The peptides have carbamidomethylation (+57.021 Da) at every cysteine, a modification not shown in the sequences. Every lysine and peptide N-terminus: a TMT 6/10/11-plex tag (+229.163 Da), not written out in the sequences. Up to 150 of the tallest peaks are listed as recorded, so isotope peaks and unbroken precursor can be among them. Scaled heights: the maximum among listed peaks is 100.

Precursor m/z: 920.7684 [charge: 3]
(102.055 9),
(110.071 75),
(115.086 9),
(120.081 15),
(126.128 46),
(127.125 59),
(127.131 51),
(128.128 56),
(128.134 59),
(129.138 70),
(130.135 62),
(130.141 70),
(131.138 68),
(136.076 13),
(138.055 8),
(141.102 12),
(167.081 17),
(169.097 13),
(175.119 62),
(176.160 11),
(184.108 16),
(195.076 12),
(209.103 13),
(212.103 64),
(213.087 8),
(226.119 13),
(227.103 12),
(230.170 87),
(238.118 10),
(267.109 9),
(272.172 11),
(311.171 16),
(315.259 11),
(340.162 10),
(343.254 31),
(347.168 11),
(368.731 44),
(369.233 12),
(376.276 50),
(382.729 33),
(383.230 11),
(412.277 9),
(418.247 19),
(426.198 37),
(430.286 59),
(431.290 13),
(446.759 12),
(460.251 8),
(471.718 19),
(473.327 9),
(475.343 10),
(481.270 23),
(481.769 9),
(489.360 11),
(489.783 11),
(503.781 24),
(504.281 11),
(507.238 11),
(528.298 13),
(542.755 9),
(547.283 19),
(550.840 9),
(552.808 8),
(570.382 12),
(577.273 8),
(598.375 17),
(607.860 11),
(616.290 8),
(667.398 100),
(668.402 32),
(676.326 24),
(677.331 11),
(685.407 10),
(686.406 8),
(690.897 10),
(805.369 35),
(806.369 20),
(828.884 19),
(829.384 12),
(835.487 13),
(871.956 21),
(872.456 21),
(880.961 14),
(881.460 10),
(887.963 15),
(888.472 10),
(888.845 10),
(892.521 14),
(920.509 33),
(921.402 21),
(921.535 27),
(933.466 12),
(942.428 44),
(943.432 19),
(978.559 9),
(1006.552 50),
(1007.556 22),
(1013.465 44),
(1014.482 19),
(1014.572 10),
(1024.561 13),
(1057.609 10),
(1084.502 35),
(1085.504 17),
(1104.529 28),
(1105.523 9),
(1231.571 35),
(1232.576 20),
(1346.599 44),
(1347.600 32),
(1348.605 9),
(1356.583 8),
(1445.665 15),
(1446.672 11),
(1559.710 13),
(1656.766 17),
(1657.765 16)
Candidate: LSPAS(+79.97)PAGNPNVDFAAHEESLGDR, 0.99
Mods: phosphorylation on S5 | Elemental formula: C112[13C]4H180N32[15N]O43P | Monoisotopic mass: 2759.2755 Da | Precursor error: +2.9 ppm | Share of listed intensity explained: 73% | Stretches of unproven order: P3-A4, S5-A7, G8-N9, G22-D23
Peaks accounted for:
- 175.12: y1
- 347.17: y3
- 460.25: y4
- 547.28: y5
- 676.33: y6
- 805.37: y7
- 942.43: y8
- 471.72: y8^2+
- 1013.47: y9
- 507.24: y9^2+
- 1084.50: y10
- 542.76: y10^2+
- 1231.57: y11
- 616.29: y11^2+
- 1346.60: y12
- 1445.67: y13
- 1559.71: y14
- 1656.77: y15
- 828.88: y15^2+
- 343.25: b1
- 430.29: b2
- 598.38: b4
- 933.47: b7
- 1104.53: b9
- 412.28: b2-H2O
- 667.40: b5-H3PO4
- 835.49: b7-H3PO4
- 1006.55: b9-H3PO4
- 315.26: a1
- 570.38: a4
- 141.10: int PA-CO
- 169.10: int PA
- 184.11: int NP-CO
- 209.10: int AH
- 212.10: int NP
- 226.12: int PAG
- 267.11: int HE
- 311.17: int PNV
- 340.16: int PAGN
- 426.20: int PNVD
- 102.06: E immonium
- 110.07: H immonium
- 120.08: F immonium
- 230.17: intact tag
- 126.13: reporter ion
- 127.13: reporter ion
- 127.13: reporter ion
- 128.13: reporter ion
- 128.13: reporter ion
- 129.14: reporter ion
- 130.14: reporter ion
- 130.14: reporter ion
- 131.14: reporter ion
- 431.29: b2 iso1
- 668.40: b5-H3PO4 iso1
- 677.33: y6 iso1
- 806.37: y7 iso1
- 829.38: y15^2+ iso1
- 943.43: y8 iso1
- 1007.56: b9-H3PO4 iso1
- 1085.50: y10 iso1
- 1105.52: b9 iso1
- 1232.58: y11 iso1
- 1347.60: y12 iso1
- 1348.61: y12 iso2
- 1446.67: y13 iso1
- 1657.77: y15 iso1

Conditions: Derived from Rattus norvegicus. Conditions of this sample: strain: INS-1E; material: cell lysate; medium: Krebs-Ringer bicarbonate HEPES buffer; extract: TiO2 phosphopeptide-enriched; multiplexed conditions: high glucose 16.7 mM and low glucose 2.5 mM at 5, 30 and 60 min. Digestion enzyme: trypsin. Analysis was carried out on LTQ Orbitrap Elite.